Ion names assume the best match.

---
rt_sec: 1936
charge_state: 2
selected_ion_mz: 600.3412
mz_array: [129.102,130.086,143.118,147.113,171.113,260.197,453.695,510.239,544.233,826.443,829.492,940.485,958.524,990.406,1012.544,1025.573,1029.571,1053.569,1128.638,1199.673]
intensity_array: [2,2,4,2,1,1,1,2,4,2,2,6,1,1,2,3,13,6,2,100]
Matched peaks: 147.113 -> y1 | 260.197 -> y2 | 829.492 -> y7 | 958.524 -> y8 | 1029.571 -> y9 | 1128.638 -> y10 | 171.113 -> b2 | 826.443 -> b8 | 940.485 -> b9 | 1053.569 -> b10 | 129.102 -> y1-H2O | 130.086 -> y1-NH3 | 1012.544 -> y9-NH3 | 143.118 -> a2 | 1025.573 -> a10 | 1199.673 -> precursor
What it could be:
  AVAEVRAENLK - 99%
Modified residues: none; Formula: C51H90N16O17; Theoretical neutral mass: 1198.6670 Da; Precursor error: +0.7 ppm; Matched intensity: 95%; Protein's organism: Homo sapiens

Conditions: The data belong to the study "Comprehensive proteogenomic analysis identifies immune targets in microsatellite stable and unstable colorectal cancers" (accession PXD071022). Sample organism: Homo sapiens. Experimental condition: material: primary tumor tissue (colon); clinical group: colorectal adenocarcinoma; extract: HLA class I peptides (W6/32 immunoprecipitation). No enzymatic digestion preceded the measurement of these peptides. Recorded on Orbitrap Ascend.